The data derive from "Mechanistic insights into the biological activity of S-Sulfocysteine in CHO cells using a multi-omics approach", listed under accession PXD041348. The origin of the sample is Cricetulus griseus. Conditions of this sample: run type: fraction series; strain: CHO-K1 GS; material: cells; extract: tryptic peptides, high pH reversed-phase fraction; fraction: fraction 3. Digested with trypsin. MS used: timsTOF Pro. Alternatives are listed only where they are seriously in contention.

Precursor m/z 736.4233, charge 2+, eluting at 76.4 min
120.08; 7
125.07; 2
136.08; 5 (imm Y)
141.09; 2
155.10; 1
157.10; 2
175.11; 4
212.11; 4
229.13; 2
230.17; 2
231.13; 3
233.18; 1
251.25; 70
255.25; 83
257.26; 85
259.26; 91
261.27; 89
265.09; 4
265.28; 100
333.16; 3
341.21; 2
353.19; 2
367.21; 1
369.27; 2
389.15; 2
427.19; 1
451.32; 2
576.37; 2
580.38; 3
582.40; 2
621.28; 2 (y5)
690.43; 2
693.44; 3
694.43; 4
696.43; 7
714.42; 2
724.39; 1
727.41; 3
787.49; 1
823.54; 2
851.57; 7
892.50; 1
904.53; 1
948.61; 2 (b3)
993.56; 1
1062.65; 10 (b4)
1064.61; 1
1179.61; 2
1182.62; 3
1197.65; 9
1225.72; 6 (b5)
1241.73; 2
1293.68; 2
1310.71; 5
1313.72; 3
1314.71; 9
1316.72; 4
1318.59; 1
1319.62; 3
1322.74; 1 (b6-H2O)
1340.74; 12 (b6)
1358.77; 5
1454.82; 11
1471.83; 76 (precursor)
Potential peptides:
1. [TMTpro]-K[TMTpro]NPNYDL [0.90]
Elemental formula: C54[13C]14H108N12[15N]4O19; Precursor neutral mass: 1470.832 Da